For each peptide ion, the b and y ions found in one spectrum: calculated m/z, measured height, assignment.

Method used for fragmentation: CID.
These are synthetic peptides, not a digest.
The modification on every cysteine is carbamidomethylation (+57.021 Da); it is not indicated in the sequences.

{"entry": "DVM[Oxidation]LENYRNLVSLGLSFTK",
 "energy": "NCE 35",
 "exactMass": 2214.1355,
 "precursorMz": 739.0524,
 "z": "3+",
 "mzs": [215.10, 248.16, 298.18, 362.14, 383.23, 395.23, 426.74, 475.22, 476.28, 482.26, 519.24, 532.82, 576.26, 589.84, 595.34, 604.26, 632.80, 652.37, 667.89, 682.34, 718.31, 725.85, 749.42, 765.45, 782.40, 806.45, 810.91, 852.48, 867.45, 870.97, 881.37, 910.96, 951.55, 984.50, 1001.03, 1037.47, 1050.56, 1064.64, 1151.52, 1178.68, 1264.60, 1334.78, 1363.67, 1450.70, 1563.78, 1620.81],
 "intensities": [4, 20, 5, 47, 20, 167, 9, 30, 18, 204, 15, 8, 93, 10, 184, 73, 641, 919, 163, 999, 206, 295, 15, 178, 200, 41, 379, 788, 237, 126, 19, 448, 270, 16, 252, 23, 8, 13, 25, 13, 30, 5, 27, 6, 2, 2],
 "ann": ["b2", "y2", "y5++", "b3", "y7++", "y3", "y8++", "b4", "y9++", "y4", "b8++", "y10++", "b9++", "y11++", "y5", "b5", "b10++", "y6", "y12++", "b11++", "b6", "b12++", "y13++", "y7", "b13++", "y14++", "b14++", "y8", "b15++", "y15++", "b7", "b16++", "y9", "b17++", "y17++", "b8", "y18++", "y10", "b9", "y11", "b10", "y12", "b11", "b12", "b13", "b14"]}

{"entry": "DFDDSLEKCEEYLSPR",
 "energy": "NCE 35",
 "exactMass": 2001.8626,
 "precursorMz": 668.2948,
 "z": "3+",
 "mzs": [263.10, 272.17, 318.18, 359.20, 378.13, 382.70, 447.22, 472.29, 493.16, 527.24, 555.72, 580.19, 591.28, 620.25, 635.35, 655.81, 684.77, 693.27, 712.35, 755.86, 764.39, 766.30, 822.84, 866.36, 870.89, 893.44, 914.88, 944.43, 950.41, 1053.47, 1110.44, 1239.48, 1368.53, 1531.59],
 "intensities": [92, 103, 60, 728, 62, 14, 11, 782, 54, 86, 61, 67, 226, 215, 673, 130, 505, 94, 146, 178, 213, 999, 519, 165, 997, 67, 10, 6, 75, 18, 41, 46, 87, 14],
 "ann": ["b2", "y2", "y5++", "y3", "b3", "y6++", "y7++", "y4", "b4", "y8++", "b9++", "b5", "y9++", "b10++", "y5", "y10++", "b11++", "b6", "y11++", "y12++", "y6", "b12++", "b13++", "b14++", "y14++", "y7", "b15++", "y15++", "b8", "y8", "b9", "b10", "b11", "b12"]}

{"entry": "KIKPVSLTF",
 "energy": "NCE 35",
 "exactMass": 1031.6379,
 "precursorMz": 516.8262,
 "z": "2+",
 "mzs": [166.09, 234.17, 242.19, 267.13, 327.22, 370.28, 380.22, 383.76, 396.24, 434.29, 467.25, 467.33, 566.32, 566.40, 653.43, 663.37, 766.52, 791.47, 867.57, 904.55],
 "intensities": [227, 2, 260, 776, 12, 460, 41, 85, 15, 617, 71, 71, 248, 248, 130, 651, 999, 333, 294, 389],
 "ann": ["y1", "b4++", "b2", "y2", "b6++", "b3", "y3", "b7++", "y7++", "b8++", "y4", "b4", "y5", "b5", "b6", "y6", "b7", "y7", "b8", "y8"]}

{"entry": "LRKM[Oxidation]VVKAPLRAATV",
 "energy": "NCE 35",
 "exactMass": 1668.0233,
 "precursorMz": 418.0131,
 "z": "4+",
 "mzs": [118.09, 199.65, 215.47, 219.13, 270.19, 273.17, 290.17, 291.19, 314.87, 315.70, 322.70, 342.55, 347.22, 364.23, 372.23, 375.58, 399.75, 424.59, 436.28, 436.95, 460.63, 467.29, 471.80, 484.31, 517.31, 517.99, 520.33, 545.32, 562.86, 630.39, 636.38, 644.39, 690.44, 700.43, 725.96, 727.45, 743.46, 798.48, 871.55, 926.58, 942.59],
 "intensities": [1, 1, 1, 7, 1, 1, 1, 1, 4, 1, 1, 1, 3, 11, 4, 6, 5, 1, 15, 21, 5, 2, 15, 94, 8, 999, 2, 1, 2, 1, 1, 1, 1, 1, 1, 2, 2, 1, 1, 1, 1],
 "ann": ["y1", "b3++", "b5+++", "y2", "b2", "b4++", "y3", "b7+++", "b8+++", "y6++", "b5++", "y10+++", "b9+++", "y7++", "b6++", "y11+++", "y8++", "y12+++", "b7++", "b11+++", "b12+++", "y13+++", "b8++", "b13+++", "y5", "b14+++", "b9++", "b4", "y11++", "y6", "y12++", "b5", "b12++", "y13++", "b13++", "y7", "b6", "y8", "b7", "y9", "b8"]}

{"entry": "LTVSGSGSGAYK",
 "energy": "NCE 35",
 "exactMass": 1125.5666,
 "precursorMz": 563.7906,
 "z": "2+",
 "mzs": [215.14, 310.18, 314.21, 335.16, 381.21, 401.24, 407.19, 438.23, 456.72, 458.26, 507.25, 525.27, 545.29, 582.29, 602.31, 669.32, 689.35, 726.34, 746.37, 813.37, 817.41, 912.44, 980.47, 1013.49],
 "intensities": [210, 146, 26, 4, 27, 196, 11, 94, 425, 43, 93, 75, 296, 193, 27, 205, 22, 619, 15, 999, 88, 931, 85, 63],
 "ann": ["b2", "y2", "b3", "y7++", "y3", "b4", "y9++", "y4", "y10++", "b5", "y11++", "y5", "b6", "y6", "b7", "y7", "b8", "y8", "b9", "y9", "b10", "y10", "b11", "y11"]}

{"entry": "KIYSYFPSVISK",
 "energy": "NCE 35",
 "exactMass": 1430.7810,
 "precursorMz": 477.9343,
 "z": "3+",
 "mzs": [147.11, 174.12, 203.13, 234.14, 242.19, 267.17, 315.69, 328.18, 347.23, 389.23, 401.71, 405.25, 446.30, 450.24, 492.28, 493.75, 514.28, 533.33, 543.29, 595.81, 599.83, 630.38, 643.34, 652.35, 655.34, 777.45, 802.41, 899.47, 940.51, 986.50, 1027.55, 1085.57],
 "intensities": [5, 1, 1, 12, 5, 1, 611, 30, 21, 158, 347, 6, 32, 66, 36, 17, 6, 56, 38, 15, 23, 999, 21, 16, 832, 43, 289, 1, 1, 1, 1, 1],
 "ann": ["y1", "y3++", "b3++", "y2", "b2", "y5++", "y6++", "b5++", "y3", "y7++", "b6++", "b3", "y4", "b7++", "b4", "b8++", "y9++", "y5", "b9++", "y10++", "b10++", "y6", "b11++", "y11++", "b5", "y7", "b6", "b7", "y8", "b8", "y9", "b9"]}

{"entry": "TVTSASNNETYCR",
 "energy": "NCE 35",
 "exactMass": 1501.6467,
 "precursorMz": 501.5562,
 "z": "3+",
 "mzs": [175.12, 201.12, 249.61, 300.13, 302.17, 335.15, 364.66, 389.20, 421.68, 460.24, 498.21, 522.21, 547.27, 599.26, 601.25, 651.77, 661.32, 701.31, 728.30, 775.36, 842.35, 904.40, 1005.45],
 "intensities": [47, 999, 133, 88, 113, 158, 35, 122, 108, 146, 70, 57, 42, 813, 78, 653, 9, 98, 76, 45, 13, 79, 48],
 "ann": ["y1", "b2", "y3++", "y4++", "b3", "y2", "y5++", "b4", "y6++", "b5", "y3", "y8++", "b6", "y4", "y10++", "y11++", "b7", "y12++", "y5", "b8", "y6", "b9", "b10"]}

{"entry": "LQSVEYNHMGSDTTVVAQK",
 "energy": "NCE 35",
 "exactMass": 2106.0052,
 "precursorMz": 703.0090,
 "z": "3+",
 "mzs": [223.14, 242.15, 272.68, 275.17, 323.20, 329.18, 346.21, 373.72, 445.28, 486.23, 503.26, 544.35, 551.75, 557.29, 568.78, 637.31, 645.39, 681.29, 694.34, 731.82, 746.44, 782.34, 831.88, 834.40, 840.39, 861.47, 881.41, 889.92, 916.93, 948.50, 971.46, 980.96, 997.47, 1005.52, 1102.50, 1246.55, 1273.62],
 "intensities": [3, 175, 3, 5, 3, 28, 45, 8, 78, 18, 18, 46, 29, 25, 30, 33, 54, 64, 999, 30, 44, 5, 116, 19, 391, 61, 25, 446, 27, 34, 158, 14, 22, 97, 29, 4, 5],
 "ann": ["y4++", "b2", "y5++", "y2", "y6++", "b3", "y3", "y7++", "y4", "b8++", "y10++", "y5", "b9++", "b5", "y11++", "y12++", "y6", "b12++", "y13++", "b13++", "y7", "b14++", "b15++", "b7", "y15++", "y8", "b16++", "y16++", "b17++", "y9", "b8", "b18++", "y18++", "y10", "b9", "b11", "y12"]}

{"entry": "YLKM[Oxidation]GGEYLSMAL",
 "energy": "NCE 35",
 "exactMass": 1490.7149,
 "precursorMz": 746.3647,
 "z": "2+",
 "mzs": [277.15, 334.18, 398.19, 405.25, 421.21, 534.30, 536.26, 552.29, 579.78, 608.29, 609.31, 645.30, 664.83, 680.82, 697.36, 795.37, 826.40, 883.42, 940.44, 958.43, 1071.52, 1087.48, 1158.55, 1215.57, 1289.59, 1328.66, 1360.63],
 "intensities": [88, 67, 8, 57, 108, 101, 47, 52, 204, 154, 53, 461, 102, 999, 169, 313, 10, 27, 51, 217, 542, 121, 280, 301, 171, 1, 30],
 "ann": ["b2", "y3", "b7++", "b3", "y4", "y5", "b9++", "b4", "b10++", "y11++", "b5", "b11++", "y12++", "b12++", "y6", "b7", "y7", "y8", "y9", "b8", "b9", "y10", "b10", "y11", "b11", "y12", "b12"]}